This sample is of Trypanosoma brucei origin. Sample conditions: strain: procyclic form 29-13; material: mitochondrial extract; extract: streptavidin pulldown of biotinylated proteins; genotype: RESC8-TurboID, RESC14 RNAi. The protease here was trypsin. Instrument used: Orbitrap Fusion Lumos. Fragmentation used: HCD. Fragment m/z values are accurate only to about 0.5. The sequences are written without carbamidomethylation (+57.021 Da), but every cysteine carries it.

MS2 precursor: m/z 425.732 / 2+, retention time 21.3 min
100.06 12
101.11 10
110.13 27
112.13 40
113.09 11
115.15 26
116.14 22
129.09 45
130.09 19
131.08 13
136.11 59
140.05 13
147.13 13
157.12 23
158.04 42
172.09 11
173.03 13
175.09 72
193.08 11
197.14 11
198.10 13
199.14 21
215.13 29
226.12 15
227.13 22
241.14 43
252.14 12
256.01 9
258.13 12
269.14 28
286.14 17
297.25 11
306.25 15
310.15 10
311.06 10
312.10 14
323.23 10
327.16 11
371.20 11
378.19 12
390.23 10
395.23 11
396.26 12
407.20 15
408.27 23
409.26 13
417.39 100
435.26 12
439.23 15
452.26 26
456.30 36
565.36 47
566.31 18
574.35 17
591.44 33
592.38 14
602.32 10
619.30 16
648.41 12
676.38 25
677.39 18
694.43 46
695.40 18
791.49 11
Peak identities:
- 175.09: y1 +R
- 395.23: y3 +YG
- 452.26: y4 +G
- 565.36: y5 +I
- 694.43: y6 +E
- 286.14: b2 +RE
- 456.30: b4 +IG
- 619.30: b5 +Y
- 676.38: b6 +G
- 157.12: y1-H2O
- 215.13: y2-NH3
- 378.19: y3-NH3
- 435.26: y4-NH3
- 269.14: b2-NH3
- 439.23: b4-NH3
- 602.32: b5-NH3
- 129.09: a1
- 258.13: a2
- 371.20: a3
- 136.11: Y immonium
- 566.31: y5 isotope
- 695.40: y6 isotope
Top hit: REIGYGR
Probability: 99%
Mods: none
Formula: C36H59N13O11
Share of listed intensity explained: 43%
Backbone bonds with an ion: 6 of 6
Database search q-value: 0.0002
Protein match: SET domain-containing protein (Tb03.27F10.740, Q57WV8)
Residues: 90-96
Organism: Trypanosoma brucei